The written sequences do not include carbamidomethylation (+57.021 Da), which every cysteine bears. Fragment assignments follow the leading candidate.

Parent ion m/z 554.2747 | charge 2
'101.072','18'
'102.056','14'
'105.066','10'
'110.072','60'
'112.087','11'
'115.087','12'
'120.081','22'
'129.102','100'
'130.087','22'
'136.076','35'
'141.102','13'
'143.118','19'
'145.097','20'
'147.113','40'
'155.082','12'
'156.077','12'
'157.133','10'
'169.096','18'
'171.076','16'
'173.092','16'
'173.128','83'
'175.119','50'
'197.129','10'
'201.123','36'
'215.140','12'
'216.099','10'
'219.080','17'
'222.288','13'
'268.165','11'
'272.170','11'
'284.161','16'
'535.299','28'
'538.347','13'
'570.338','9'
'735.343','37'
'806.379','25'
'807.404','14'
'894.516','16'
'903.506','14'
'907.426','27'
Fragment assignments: y1 +K 147.11 | y8 735.34 | y9 +A 806.38 | y10 +T 907.43 | b2 +SL 201.12 | y1-H2O 129.10 | y1-NH3 130.09 | b3-H2O 284.16 | a2 173.13
Candidate sequences:
1. SLTAGGSGGSWK [very likely, 90%]
Modified residues: none
Elemental formula: C47H74N14O17
Calculated monoisotopic mass: 1106.5356 Da
Precursor mass error: -0.7 ppm
Share of listed intensity explained: 41%
Bond coverage: 4 of 11

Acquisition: Source species: Homo sapiens. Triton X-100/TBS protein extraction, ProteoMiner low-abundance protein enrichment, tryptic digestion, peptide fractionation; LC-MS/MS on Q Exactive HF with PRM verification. Sample details: material: liver tissue; method: LC-MS/MS, Q Exactive HF. Fragmentation: HCD.